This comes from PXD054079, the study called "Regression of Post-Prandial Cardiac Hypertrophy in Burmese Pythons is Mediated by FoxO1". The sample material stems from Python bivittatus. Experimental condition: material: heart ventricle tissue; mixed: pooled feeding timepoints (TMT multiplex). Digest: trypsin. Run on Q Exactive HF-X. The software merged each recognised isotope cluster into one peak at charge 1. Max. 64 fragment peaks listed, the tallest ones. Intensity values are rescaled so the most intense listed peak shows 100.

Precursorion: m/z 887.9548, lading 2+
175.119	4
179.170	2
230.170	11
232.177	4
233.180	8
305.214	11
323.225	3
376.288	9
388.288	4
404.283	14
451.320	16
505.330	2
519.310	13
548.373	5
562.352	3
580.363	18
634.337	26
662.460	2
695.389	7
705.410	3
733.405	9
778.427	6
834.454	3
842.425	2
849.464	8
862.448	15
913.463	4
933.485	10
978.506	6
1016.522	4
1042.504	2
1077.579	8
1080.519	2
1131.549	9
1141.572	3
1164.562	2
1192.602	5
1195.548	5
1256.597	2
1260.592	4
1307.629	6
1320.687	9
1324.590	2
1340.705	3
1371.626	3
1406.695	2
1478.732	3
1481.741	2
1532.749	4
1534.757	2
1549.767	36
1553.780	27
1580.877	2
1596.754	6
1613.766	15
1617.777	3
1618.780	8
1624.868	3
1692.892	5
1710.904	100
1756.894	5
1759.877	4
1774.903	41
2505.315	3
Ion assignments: 451.320: y1 +K(tmtpro); 580.363: y2 +E; 695.389: y3 +D; 842.425: y4 +M(ox); 913.463: y5 +A; 1042.504: y6 +E; 1141.572: y7 +V; 1256.597: y8 +D; 1371.626: y9 +D; 404.283: b1 +(tmtpro)-V; 519.310: b2 +D; 634.337: b3 +D; 733.405: b4 +V; 862.448: b5 +E; 933.485: b6 +A; 1080.519: b7 +M(ox); 1195.548: b8 +D; 1324.590: b9 +E; 562.352: y2-H2O; 778.427: y4-CH4SO; 849.464: y5-CH4SO; 978.506: y6-CH4SO; 1077.579: y7-CH4SO; 1192.602: y8-CH4SO; 1307.629: y9-CH4SO; 1016.522: b7-CH4SO; 1131.549: b8-CH4SO; 1260.592: b9-CH4SO; 376.288: a1; 705.410: a4; 834.454: a5; 1774.903: p; 305.214: tag ion
Candidate peptides:
1. (tmtpro)-VDDVEAM(ox)DEK(tmtpro): confident
Elemental formula: C62[13C]14H125N13[15N]4O28S; Calculated monoisotopic mass: 1773.8952 Da; Precursor mass error: -0.1 ppm; Bond coverage: 9 of 9; Protein: Alpha-1,4 glucan phosphorylase (LOC103048179, A0A9F2WBX9); Residues: 716-725; Organism: Python bivittatus; Measured neutral mass: 1773.895 Da